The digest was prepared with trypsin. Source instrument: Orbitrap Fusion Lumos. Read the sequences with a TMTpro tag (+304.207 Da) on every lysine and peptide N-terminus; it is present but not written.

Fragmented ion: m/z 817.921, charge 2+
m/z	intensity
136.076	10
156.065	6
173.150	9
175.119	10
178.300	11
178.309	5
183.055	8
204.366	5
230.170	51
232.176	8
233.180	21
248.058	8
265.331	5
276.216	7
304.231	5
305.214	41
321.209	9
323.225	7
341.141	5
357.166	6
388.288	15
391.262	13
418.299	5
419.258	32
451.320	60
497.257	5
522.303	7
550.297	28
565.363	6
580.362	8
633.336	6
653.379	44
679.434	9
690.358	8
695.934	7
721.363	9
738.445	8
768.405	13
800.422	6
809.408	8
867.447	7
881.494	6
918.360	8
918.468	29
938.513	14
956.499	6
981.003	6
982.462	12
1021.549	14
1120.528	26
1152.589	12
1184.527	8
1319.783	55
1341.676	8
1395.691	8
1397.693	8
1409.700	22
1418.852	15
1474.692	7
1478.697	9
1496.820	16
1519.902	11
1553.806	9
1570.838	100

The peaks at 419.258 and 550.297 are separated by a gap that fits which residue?
Delta = 131.039; match: methionine (M) (residue mass 131.040).

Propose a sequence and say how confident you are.
1. NMM(+15.99)GLDSDK (near certain, 99%)

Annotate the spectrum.
305.214 is tag ion | 391.262 is a1+ | 419.258 is b1+ | 451.320 is y1+ | 522.303 is a2+ | 550.297 is b2+ | 633.336 is b3-CH4SO+ | 653.379 is y3+ | 690.358 is b4-CH4SO+ | 768.405 is y4+ | 809.408 is parent-NH3++ | 867.447 is b5+ | 881.494 is y5+ | 918.468 is b6-CH4SO+ | 938.513 is y6+ | 982.462 is b6+ | 1021.549 is y7-CH4SO+ | 1120.528 is b8-CH4SO+ | 1152.589 is y8-CH4SO+ | 1184.527 is b8+

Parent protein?
Myelin protein P0 (Mpz, A0A5F8MPM4), residues 304 to 312.

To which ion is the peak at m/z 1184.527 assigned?
You are looking at b8+ at m/z 1184.527, which corresponds to the first 8 residues (NMMGLDSD), charge 1+.

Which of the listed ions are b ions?
b1, b2, b5, b6 and b8.